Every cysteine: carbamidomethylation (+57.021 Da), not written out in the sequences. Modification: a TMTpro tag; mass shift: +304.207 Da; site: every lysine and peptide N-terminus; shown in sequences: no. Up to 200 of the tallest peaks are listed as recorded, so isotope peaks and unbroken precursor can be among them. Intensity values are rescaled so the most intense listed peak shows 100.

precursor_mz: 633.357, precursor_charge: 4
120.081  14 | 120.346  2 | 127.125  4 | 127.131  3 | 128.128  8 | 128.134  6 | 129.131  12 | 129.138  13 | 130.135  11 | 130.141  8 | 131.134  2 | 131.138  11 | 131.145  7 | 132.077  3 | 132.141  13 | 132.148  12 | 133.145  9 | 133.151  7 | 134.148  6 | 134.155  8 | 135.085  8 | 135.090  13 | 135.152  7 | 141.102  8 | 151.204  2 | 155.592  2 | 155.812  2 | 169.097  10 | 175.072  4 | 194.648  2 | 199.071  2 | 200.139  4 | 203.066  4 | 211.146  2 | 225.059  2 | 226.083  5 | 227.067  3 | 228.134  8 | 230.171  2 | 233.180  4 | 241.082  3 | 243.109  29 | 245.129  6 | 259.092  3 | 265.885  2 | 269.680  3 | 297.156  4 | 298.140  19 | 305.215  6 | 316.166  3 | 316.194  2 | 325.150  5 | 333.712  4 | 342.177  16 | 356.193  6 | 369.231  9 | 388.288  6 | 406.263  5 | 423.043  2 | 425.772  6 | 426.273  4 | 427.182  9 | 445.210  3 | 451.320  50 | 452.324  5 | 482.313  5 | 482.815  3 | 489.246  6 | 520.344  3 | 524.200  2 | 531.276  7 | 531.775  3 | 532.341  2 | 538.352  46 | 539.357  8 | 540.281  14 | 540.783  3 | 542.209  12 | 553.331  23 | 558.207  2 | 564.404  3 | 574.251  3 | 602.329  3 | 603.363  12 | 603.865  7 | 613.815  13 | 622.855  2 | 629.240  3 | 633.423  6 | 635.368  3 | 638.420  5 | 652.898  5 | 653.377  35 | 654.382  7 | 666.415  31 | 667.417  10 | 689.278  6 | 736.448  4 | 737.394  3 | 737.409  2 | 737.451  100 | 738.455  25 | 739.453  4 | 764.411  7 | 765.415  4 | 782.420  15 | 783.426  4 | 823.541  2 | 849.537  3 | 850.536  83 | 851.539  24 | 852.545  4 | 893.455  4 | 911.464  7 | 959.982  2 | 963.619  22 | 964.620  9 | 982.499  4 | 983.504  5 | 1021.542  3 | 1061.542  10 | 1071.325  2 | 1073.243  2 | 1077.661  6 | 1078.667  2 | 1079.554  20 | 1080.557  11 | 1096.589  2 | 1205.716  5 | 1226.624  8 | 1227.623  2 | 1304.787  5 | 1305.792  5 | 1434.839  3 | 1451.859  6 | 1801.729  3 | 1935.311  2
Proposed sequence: TFLALINQVFPAEEDSK, probability 99%
Elemental formula: C104[13C]14H186N22[15N]4O34 | Explained intensity: 84% | Bonds covered: 16 of 16 | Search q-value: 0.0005 | Source protein: Unconventional myosin-VI (Myo6, Q64331) | Position in protein: 40-56 | Organism: Mus musculus | Measured neutral mass: 2529.399 Da | Residues the ladder does not order: none
Interpreted peaks:
y1 +K: 451.320
y2 +S: 538.352
y2++: 269.680
y3 +D: 653.377
y4 +E: 782.420
y5 +E: 911.464
y6 +A: 982.499
y7 +P: 1079.554
y7++: 540.281
y8 +F: 1226.624
y8++: 613.815
b1 +T: 406.263
b2 +F: 553.331
b3 +L: 666.415
b4 +A: 737.451
b5 +L: 850.536
b6 +I: 963.619
b7 +N: 1077.661
b8 +Q: 1205.716
b9 +V: 1304.787
b10 +F: 1451.859
y2-H2O: 520.344
y3-H2O: 635.368
y4-H2O: 764.411
y5-H2O: 893.455
y7-H2O: 1061.542
y7-H2O++: 531.276
b10-NH3: 1434.839
a3: 638.420
internal PA-CO: 141.102
internal PA: 169.097
internal DS-CO: 175.072
internal IN-CO: 200.139
internal DS: 203.066
internal IN: 228.134
internal EE-H2O: 241.082
internal NQ: 243.109
internal FP: 245.129
internal EE: 259.092
internal PAE: 298.140
internal FPA: 316.166
internal NQV: 342.177
internal INQ: 356.193
internal PAEE: 427.182
internal FPAE: 445.210
internal NQVF: 489.246
internal PAEED: 542.209
internal PAEEDS: 629.240
F immonium: 120.081
whole tag: 305.215
reporter ion: 127.125
reporter ion: 127.131
reporter ion: 128.128
reporter ion: 128.134
reporter ion: 129.131
reporter ion: 129.138
reporter ion: 130.135
reporter ion: 130.141
reporter ion: 131.134
reporter ion: 131.138
reporter ion: 131.145
reporter ion: 132.141
reporter ion: 132.148
reporter ion: 133.145
reporter ion: 133.151
reporter ion: 134.148
reporter ion: 134.155
reporter ion: 135.152
y1 M+1: 452.324
y7-H2O++ M+1: 531.775
y2 M+1: 539.357
y7++ M+1: 540.783
y3 M+1: 654.382
b3 M+1: 667.417
b4 M+1: 738.455
b4 M+2: 739.453
y4-H2O M+1: 765.415
y4 M+1: 783.426
b5 M+1: 851.539
b5 M+2: 852.545
b6 M+1: 964.620
y6 M+1: 983.504
b7 M+1: 1078.667
y7 M+1: 1080.557
y8 M+1: 1227.623
b9 M+1: 1305.792

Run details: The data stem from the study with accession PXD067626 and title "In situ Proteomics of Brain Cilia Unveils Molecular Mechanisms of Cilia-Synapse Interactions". Source organism: Mus musculus. Sample details: extract: streptavidin-enriched biotinylated proteins; fraction: fraction 10. The proteins were cleaved with trypsin. Fragmentation type: HCD.